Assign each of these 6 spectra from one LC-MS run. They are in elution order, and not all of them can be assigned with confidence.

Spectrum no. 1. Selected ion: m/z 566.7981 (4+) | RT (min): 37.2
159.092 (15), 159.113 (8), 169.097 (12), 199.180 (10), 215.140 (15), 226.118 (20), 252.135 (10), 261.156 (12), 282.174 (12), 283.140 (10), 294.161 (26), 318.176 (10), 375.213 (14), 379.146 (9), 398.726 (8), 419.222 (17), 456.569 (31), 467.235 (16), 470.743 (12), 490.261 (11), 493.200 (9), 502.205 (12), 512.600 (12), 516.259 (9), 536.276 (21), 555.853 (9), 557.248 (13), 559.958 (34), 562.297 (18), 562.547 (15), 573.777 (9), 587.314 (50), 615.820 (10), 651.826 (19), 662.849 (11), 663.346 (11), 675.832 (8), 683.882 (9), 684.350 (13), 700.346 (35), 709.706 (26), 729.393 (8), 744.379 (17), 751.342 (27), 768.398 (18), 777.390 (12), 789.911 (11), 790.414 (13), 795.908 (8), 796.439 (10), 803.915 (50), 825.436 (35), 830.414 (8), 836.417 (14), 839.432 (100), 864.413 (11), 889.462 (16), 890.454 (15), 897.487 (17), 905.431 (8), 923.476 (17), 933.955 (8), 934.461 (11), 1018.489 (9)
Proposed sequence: HSRPIWYVGRDPAAAPATGNK (0.99)
Modifications: none | Elemental formula: C101H154N32O28 | Monoisotopic mass: 2263.1610 Da | Precursor mass error: +1.0 ppm | Bonds covered: 11 of 20 | Residues whose order the peaks leave open: S2-W6, V8-D11, P12-A13, N20-K21
Fragment assignments:
159.092 15 immonium W
159.113 8 n/a
169.097 12 int. PA
199.180 10 n/a
215.140 15 n/a
226.118 20 n/a
252.135 10 n/a
261.156 12 y2
282.174 12 n/a
283.140 10 n/a
294.161 26 y6 2+
318.176 10 y3
375.213 14 n/a
379.146 9 n/a
398.726 8 n/a
419.222 17 y4
456.569 31 b11 3+
467.235 16 n/a
470.743 12 b7 2+
490.261 11 y5
493.200 9 n/a
502.205 12 n/a
512.600 12 b13 3+
516.259 9 n/a
536.276 21 b14 3+
555.853 9 n/a
557.248 13 n/a
559.958 34 b15 3+
562.297 18 parent-H2O 4+
562.547 15 parent-NH3 4+
573.777 9 n/a
587.314 50 y6
615.820 10 n/a
651.826 19 n/a
662.849 11 y14 2+
663.346 11 y14 2+ isotope
675.832 8 b11-NH3 2+
683.882 9 n/a
684.350 13 b11 2+
700.346 35 n/a
709.706 26 y20 3+
729.393 8 y8
744.379 17 y15 2+
751.342 27 n/a
768.398 18 b13 2+
777.390 12 n/a
789.911 11 n/a
790.414 13 n/a
795.908 8 n/a
796.439 10 n/a
803.915 50 b14 2+
825.436 35 n/a
830.414 8 n/a
836.417 14 n/a
839.432 100 b15 2+
864.413 11 n/a
889.462 16 n/a
890.454 15 n/a
897.487 17 y10
905.431 8 n/a
923.476 17 b17 2+
933.955 8 n/a
934.461 11 n/a
1018.489 9 n/a

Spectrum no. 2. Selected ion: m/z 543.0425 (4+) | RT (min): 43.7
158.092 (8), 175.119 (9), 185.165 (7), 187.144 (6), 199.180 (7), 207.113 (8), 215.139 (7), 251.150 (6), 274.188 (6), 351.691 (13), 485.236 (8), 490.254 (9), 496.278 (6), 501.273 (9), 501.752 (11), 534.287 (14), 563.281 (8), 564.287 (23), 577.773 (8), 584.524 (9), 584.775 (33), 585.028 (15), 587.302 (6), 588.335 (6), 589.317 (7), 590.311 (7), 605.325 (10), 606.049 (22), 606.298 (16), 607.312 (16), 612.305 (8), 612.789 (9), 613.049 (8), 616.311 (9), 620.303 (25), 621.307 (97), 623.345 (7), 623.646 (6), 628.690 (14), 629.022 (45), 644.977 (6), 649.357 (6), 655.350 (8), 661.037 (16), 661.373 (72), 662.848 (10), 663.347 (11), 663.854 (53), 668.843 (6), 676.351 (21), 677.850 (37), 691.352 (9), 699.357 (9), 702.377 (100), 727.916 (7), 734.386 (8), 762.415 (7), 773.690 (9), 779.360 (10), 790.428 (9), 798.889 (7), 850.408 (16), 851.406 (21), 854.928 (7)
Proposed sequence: LW(ox)RDGRGAAQNIIPASTGAAK (0.35)
Fragment assignments:
158.092 8 n/a
175.119 9 n/a
185.165 7 n/a
187.144 6 n/a
199.180 7 n/a
207.113 8 n/a
215.139 7 n/a
251.150 6 n/a
274.188 6 n/a
351.691 13 y8 2+
485.236 8 int. PASTGA
490.254 9 n/a
496.278 6 n/a
501.273 9 n/a
501.752 11 n/a
534.287 14 y6
563.281 8 n/a
564.287 23 b10 2+
577.773 8 n/a
584.524 9 n/a
584.775 33 n/a
585.028 15 n/a
587.302 6 n/a
588.335 6 n/a
589.317 7 n/a
590.311 7 n/a
605.325 10 y7
606.049 22 n/a
606.298 16 n/a
607.312 16 n/a
612.305 8 b11-H2O 2+
612.789 9 b11-NH3 2+
613.049 8 n/a
616.311 9 n/a
620.303 25 n/a
621.307 97 b11 2+
623.345 7 n/a
623.646 6 n/a
628.690 14 n/a
629.022 45 n/a
644.977 6 n/a
649.357 6 n/a
655.350 8 n/a
661.037 16 n/a
661.373 72 n/a
662.848 10 n/a
663.347 11 n/a
663.854 53 n/a
668.843 6 b12-H2O 2+
676.351 21 n/a
677.850 37 b12 2+
691.352 9 n/a
699.357 9 n/a
702.377 100 y8
727.916 7 n/a
734.386 8 b13 2+
762.415 7 n/a
773.690 9 n/a
779.360 10 n/a
790.428 9 n/a
798.889 7 n/a
850.408 16 n/a
851.406 21 n/a
854.928 7 n/a

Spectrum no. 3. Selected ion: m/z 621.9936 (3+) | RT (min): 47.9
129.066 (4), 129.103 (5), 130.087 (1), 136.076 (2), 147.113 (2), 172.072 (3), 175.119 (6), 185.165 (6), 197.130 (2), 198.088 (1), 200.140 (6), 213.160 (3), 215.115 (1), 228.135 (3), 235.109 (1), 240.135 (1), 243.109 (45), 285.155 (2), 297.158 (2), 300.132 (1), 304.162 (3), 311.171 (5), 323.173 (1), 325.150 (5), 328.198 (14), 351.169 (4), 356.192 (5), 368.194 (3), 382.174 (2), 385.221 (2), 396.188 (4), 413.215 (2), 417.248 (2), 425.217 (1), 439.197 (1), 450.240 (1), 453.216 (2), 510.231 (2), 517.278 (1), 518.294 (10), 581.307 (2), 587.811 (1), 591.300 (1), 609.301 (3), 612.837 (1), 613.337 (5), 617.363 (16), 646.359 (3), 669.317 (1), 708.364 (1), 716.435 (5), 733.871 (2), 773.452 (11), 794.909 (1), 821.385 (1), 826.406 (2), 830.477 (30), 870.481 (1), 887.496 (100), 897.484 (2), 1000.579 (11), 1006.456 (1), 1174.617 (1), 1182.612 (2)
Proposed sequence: LVANPSHLEAADPVVM(ox)GK (0.65)
Fragment assignments:
129.066 4 n/a
129.103 5 y1-H2O
130.087 1 y1-NH3
136.076 2 n/a
147.113 2 y1
172.072 3 n/a
175.119 6 n/a
185.165 6 a2
197.130 2 n/a
198.088 1 n/a
200.140 6 n/a
213.160 3 b2
215.115 1 n/a
228.135 3 n/a
235.109 1 n/a
240.135 1 n/a
243.109 45 n/a
285.155 2 n/a
297.158 2 n/a
300.132 1 n/a
304.162 3 n/a
311.171 5 n/a
323.173 1 n/a
325.150 5 n/a
328.198 14 n/a
351.169 4 y3
356.192 5 n/a
368.194 3 n/a
382.174 2 n/a
385.221 2 n/a
396.188 4 n/a
413.215 2 n/a
417.248 2 n/a
425.217 1 n/a
439.197 1 n/a
450.240 1 y4
453.216 2 n/a
510.231 2 n/a
517.278 1 n/a
518.294 10 n/a
581.307 2 n/a
587.811 1 n/a
591.300 1 n/a
609.301 3 n/a
612.837 1 n/a
613.337 5 n/a
617.363 16 n/a
646.359 3 y6
669.317 1 n/a
708.364 1 n/a
716.435 5 n/a
733.871 2 y14 2+
773.452 11 n/a
794.909 1 n/a
821.385 1 n/a
826.406 2 y16 2+
830.477 30 n/a
870.481 1 n/a
887.496 100 n/a
897.484 2 n/a
1000.579 11 n/a
1006.456 1 n/a
1174.617 1 n/a
1182.612 2 n/a

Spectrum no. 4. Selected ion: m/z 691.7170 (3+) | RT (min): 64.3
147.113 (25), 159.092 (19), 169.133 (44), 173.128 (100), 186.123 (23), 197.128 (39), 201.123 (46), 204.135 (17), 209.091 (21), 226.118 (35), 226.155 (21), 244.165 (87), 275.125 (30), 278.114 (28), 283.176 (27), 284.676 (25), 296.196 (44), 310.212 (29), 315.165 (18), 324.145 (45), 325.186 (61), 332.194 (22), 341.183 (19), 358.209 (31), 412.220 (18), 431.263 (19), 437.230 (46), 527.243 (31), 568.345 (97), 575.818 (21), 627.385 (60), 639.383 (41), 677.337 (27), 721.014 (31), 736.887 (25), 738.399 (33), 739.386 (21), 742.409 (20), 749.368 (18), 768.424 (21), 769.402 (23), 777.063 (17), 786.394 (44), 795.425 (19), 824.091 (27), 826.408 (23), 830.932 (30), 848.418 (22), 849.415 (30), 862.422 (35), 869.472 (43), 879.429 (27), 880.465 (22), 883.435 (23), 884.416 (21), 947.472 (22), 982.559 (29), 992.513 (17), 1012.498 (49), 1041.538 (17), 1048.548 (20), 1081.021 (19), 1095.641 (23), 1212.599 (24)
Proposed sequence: LSLVANPSHLEAVDPVVQGK (0.99)
Modifications: none | Elemental formula: C92H153N25O29 | Monoisotopic mass: 2072.1266 Da | Precursor mass error: +1.2 ppm | Bonds covered: 11 of 19 | Residues whose order the peaks leave open: L1-S2, P7-V13, P15-V16
Fragment assignments:
147.113 25 y1
159.092 19 n/a
169.133 44 n/a
173.128 100 a2
186.123 23 y2-H2O
197.128 39 n/a
201.123 46 b2
204.135 17 y2
209.091 21 n/a
226.118 35 n/a
226.155 21 n/a
244.165 87 n/a
275.125 30 n/a
278.114 28 n/a
283.176 27 n/a
284.676 25 n/a
296.196 44 b3-H2O
310.212 29 n/a
315.165 18 y3-NH3
324.145 45 n/a
325.186 61 n/a
332.194 22 y3
341.183 19 n/a
358.209 31 n/a
412.220 18 n/a
431.263 19 y4
437.230 46 n/a
527.243 31 n/a
568.345 97 n/a
575.818 21 n/a
627.385 60 y6
639.383 41 n/a
677.337 27 n/a
721.014 31 n/a
736.887 25 n/a
738.399 33 y14 2+
739.386 21 n/a
742.409 20 y7
749.368 18 n/a
768.424 21 n/a
769.402 23 n/a
777.063 17 n/a
786.394 44 n/a
795.425 19 y15 2+
824.091 27 n/a
826.408 23 n/a
830.932 30 y16 2+
848.418 22 n/a
849.415 30 n/a
862.422 35 n/a
869.472 43 n/a
879.429 27 n/a
880.465 22 y17 2+
883.435 23 n/a
884.416 21 n/a
947.472 22 n/a
982.559 29 n/a
992.513 17 n/a
1012.498 49 n/a
1041.538 17 n/a
1048.548 20 n/a
1081.021 19 n/a
1095.641 23 n/a
1212.599 24 n/a

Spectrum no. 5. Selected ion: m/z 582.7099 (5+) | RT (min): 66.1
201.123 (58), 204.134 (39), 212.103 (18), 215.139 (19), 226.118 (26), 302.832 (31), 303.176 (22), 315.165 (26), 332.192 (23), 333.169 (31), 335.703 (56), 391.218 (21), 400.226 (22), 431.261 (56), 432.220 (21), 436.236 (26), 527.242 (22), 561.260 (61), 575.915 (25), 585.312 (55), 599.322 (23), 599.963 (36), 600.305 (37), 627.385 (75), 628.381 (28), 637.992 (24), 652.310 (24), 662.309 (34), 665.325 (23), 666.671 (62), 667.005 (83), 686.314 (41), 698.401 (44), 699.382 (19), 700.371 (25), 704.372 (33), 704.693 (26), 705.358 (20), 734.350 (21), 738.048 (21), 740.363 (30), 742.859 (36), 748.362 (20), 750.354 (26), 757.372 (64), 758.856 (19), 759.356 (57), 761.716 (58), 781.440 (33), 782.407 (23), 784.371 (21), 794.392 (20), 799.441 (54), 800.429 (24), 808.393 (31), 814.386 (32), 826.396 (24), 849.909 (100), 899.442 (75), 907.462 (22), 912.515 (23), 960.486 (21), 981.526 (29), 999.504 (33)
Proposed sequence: VTNRNITLSLVANPSHLEAVDPVVQGK with a calcium ion in place of two protons (+37.947 Da) (unlocalised) (0.90)
Fragment assignments:
201.123 58 b2
204.134 39 y2
212.103 18 int. NP
215.139 19 int. IT
226.118 26 n/a
302.832 31 n/a
303.176 22 n/a
315.165 26 b3
332.192 23 y3
333.169 31 n/a
335.703 56 n/a
391.218 21 b7-H2O 2+
400.226 22 b7 2+
431.261 56 y4
432.220 21 n/a
436.236 26 n/a
527.242 22 n/a
561.260 61 n/a
575.915 25 n/a
585.312 55 b5
599.322 23 n/a
599.963 36 y17 3+
600.305 37 n/a
627.385 75 y6
628.381 28 n/a
637.992 24 n/a
652.310 24 n/a
662.309 34 n/a
665.325 23 y12 2+
666.671 62 b18 3+
667.005 83 b18 3+ isotope
686.314 41 n/a
698.401 44 b6
699.382 19 n/a
700.371 25 n/a
704.372 33 y20 3+
704.693 26 n/a
705.358 20 n/a
734.350 21 n/a
738.048 21 y21 3+
740.363 30 n/a
742.859 36 n/a
748.362 20 y14-H2O 2+
750.354 26 n/a
757.372 64 y14 2+
758.856 19 n/a
759.356 57 n/a
761.716 58 b21 3+
781.440 33 b7-H2O
782.407 23 b7-NH3
784.371 21 n/a
794.392 20 n/a
799.441 54 b7
800.429 24 n/a
808.393 31 n/a
814.386 32 y15 2+
826.396 24 n/a
849.909 100 y16 2+
899.442 75 y17 2+
907.462 22 n/a
912.515 23 b8
960.486 21 n/a
981.526 29 n/a
999.504 33 b18 2+

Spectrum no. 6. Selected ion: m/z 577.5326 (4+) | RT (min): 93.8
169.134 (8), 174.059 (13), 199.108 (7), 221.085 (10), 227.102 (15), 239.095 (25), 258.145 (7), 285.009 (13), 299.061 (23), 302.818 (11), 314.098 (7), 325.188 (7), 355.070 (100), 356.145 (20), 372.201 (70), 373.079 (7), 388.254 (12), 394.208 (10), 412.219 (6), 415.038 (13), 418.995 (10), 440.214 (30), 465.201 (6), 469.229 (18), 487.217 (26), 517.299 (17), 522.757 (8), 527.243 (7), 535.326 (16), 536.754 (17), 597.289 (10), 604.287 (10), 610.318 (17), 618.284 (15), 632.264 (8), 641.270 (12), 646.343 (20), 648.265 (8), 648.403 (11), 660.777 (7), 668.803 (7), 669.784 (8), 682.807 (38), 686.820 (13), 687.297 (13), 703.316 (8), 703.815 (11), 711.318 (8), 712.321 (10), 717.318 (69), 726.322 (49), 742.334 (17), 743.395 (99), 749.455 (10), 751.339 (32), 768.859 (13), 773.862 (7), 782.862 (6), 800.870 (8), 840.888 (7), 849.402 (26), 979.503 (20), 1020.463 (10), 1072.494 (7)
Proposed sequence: LGPGGLDPVEVYESLPEELQK with a calcium ion in place of two protons (+37.947 Da); the site is not settled (0.90)
Fragment assignments:
169.134 8 n/a
174.059 13 n/a
199.108 7 n/a
221.085 10 n/a
227.102 15 n/a
239.095 25 n/a
258.145 7 y2-NH3
285.009 13 n/a
299.061 23 n/a
302.818 11 n/a
314.098 7 n/a
325.188 7 b4
355.070 100 n/a
356.145 20 int. PEE
372.201 70 y6 2+
373.079 7 n/a
388.254 12 y3
394.208 10 n/a
412.219 6 n/a
415.038 13 n/a
418.995 10 n/a
440.214 30 int. PGGLD
465.201 6 n/a
469.229 18 int. LPEE
487.217 26 n/a
517.299 17 y4
522.757 8 n/a
527.243 7 n/a
535.326 16 n/a
536.754 17 n/a
597.289 10 int. PEELQ
604.287 10 n/a
610.318 17 b7
618.284 15 n/a
632.264 8 n/a
641.270 12 n/a
646.343 20 y5
648.265 8 n/a
648.403 11 n/a
660.777 7 n/a
668.803 7 n/a
669.784 8 n/a
682.807 38 n/a
686.820 13 n/a
687.297 13 n/a
703.316 8 n/a
703.815 11 n/a
711.318 8 n/a
712.321 10 n/a
717.318 69 n/a
726.322 49 n/a
742.334 17 y12-H2O 2+
743.395 99 y6
749.455 10 n/a
751.339 32 y12 2+
768.859 13 n/a
773.862 7 n/a
782.862 6 n/a
800.870 8 y13 2+
840.888 7 y14-NH3 2+
849.402 26 y14 2+
979.503 20 n/a
1020.463 10 y18 2+
1072.494 7 b11

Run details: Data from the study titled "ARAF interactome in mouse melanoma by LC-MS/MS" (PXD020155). The sample was obtained from Mus musculus. Sample conditions: strain: NRAS-mutated mouse melanoma cells; material: cultured melanoma cells; medium: HAM F-12 with 10% fetal bovine serum; extract: anti-ARAF immunoprecipitation, on-bead tryptic digest. Proteolysis: trypsin. Acquired on Q Exactive HF-X with HCD.